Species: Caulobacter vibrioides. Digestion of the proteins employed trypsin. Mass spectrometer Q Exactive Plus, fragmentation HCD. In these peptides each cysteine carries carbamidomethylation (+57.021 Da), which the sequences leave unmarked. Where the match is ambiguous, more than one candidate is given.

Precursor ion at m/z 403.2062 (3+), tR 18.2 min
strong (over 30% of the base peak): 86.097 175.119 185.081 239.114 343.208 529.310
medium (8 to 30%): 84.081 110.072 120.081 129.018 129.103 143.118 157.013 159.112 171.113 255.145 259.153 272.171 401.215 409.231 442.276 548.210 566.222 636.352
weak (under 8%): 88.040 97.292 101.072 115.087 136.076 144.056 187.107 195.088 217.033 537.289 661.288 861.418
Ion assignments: imm L/I = 86.097 | imm D = 88.040 | imm H = 110.072 | internal VA-CO = 143.118 | internal SV-CO = 159.112 | internal VA = 171.113 | y1 = 175.119 | internal SV = 187.107 | b2 = 239.114 | y2-NH3 = 255.145 | y2 = 272.171 | y3 = 343.208 | y4 = 442.276 | y5 = 529.310 | b5-H2O = 548.210 | b5 = 566.222 | b6-H2O = 661.288
Peptide call: HTPDDLSVAPR
Match confidence: 99%
Not ruled out: nothing close
Modifications: none | Chemical formula: C51H82N16O18 | Calculated monoisotopic mass: 1206.5993 Da | Precursor mass error: -2.1 ppm | Explained intensity: 67% | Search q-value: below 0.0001 | Protein match: Metal-dependent hydrolase (CCNA_01406, A0A0H3C6G1) | Location: 9-19 | Species: Caulobacter vibrioides | Precursor neutral mass: 1206.597 Da